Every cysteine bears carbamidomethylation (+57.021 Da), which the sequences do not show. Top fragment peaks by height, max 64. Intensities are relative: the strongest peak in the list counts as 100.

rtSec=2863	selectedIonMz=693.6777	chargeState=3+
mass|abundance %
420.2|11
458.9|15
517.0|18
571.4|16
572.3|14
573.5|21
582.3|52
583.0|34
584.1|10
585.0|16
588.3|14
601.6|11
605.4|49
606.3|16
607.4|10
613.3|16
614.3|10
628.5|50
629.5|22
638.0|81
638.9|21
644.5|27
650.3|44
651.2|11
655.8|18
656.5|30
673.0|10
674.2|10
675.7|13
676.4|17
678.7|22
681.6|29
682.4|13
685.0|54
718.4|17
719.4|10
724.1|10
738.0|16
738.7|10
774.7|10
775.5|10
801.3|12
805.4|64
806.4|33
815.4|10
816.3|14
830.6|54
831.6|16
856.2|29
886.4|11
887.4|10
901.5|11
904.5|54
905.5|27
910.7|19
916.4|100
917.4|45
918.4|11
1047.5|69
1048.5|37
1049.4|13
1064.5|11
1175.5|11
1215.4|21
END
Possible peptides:
1. RLECGANDMKVSLGKCQL (confidence 0.99)
Formula: C84H147N27O28S3
Backbone bonds with an ion: 10 of 17
Protein match: Uromodulin (UMOD, P07911)
Specificity: one end was not made by the enzyme
Order taken from the database: R1-N7, G14-K15
Peak identities: 420.2 [y3]; 605.4 [y5]; 718.4 [y6]; 805.4 [y7]; 904.5 [y8]; 517.0 [y9^2+]; 582.3 [y10^2+]; 801.3 [b7]; 916.4 [b8]; 1047.5 [b9]; 1175.5 [b10]; 638.0 [b11^2+]; 681.6 [b12^2+]; 738.0 [b13^2+]; 830.6 [b15^2+]; 910.7 [b16^2+]; 650.3 [b17^3+]; 901.5 [b16-18^2+]; 606.3 [y5 M+1]; 719.4 [y6 M+1]; 806.4 [y7 M+1]; 917.4 [b8 M+1]; 1048.5 [b9 M+1]

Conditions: The sample originates from Homo sapiens. Experimental condition: method: Orbitrap Fusion Lumos, chymotrypsin digest, CID. The proteins underwent chymotrypsin digestion. For these spectra the fragmentation method was CID. The fragment scans are low resolution (about ±0.5 m/z).